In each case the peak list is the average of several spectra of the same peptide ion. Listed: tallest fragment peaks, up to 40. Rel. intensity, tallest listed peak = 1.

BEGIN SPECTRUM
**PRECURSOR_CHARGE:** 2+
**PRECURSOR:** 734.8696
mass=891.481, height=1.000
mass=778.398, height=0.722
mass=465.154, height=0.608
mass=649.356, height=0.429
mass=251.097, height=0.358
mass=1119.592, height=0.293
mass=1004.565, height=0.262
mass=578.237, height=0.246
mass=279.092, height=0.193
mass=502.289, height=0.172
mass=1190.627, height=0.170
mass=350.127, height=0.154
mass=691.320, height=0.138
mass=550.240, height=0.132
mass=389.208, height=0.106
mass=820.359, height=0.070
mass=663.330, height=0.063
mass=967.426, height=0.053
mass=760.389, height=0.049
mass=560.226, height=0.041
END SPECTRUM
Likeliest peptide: DYADILEFLVDR, very high
Modifications: none; Bond coverage: 8 of 11; Order not shown by the fragments: D1-Y2, V10-R12
Ions assigned:
* 389.21 = y(3)
* 502.29 = y(4)
* 649.36 = y(5)
* 778.40 = y(6)
* 891.48 = y(7)
* 1004.57 = y(8)
* 1119.59 = y(9)
* 1190.63 = y(10)
* 279.09 = b(2)
* 350.13 = b(3)
* 465.15 = b(4)
* 578.24 = b(5)
* 691.32 = b(6)
* 820.36 = b(7)
* 967.43 = b(8)
* 760.39 = y(6)-H2O
* 560.23 = b(5)-H2O
* 251.10 = a(2)
* 550.24 = a(5)
* 663.33 = a(6)

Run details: Source organism: Zea mays. Acquired with CID fragmentation.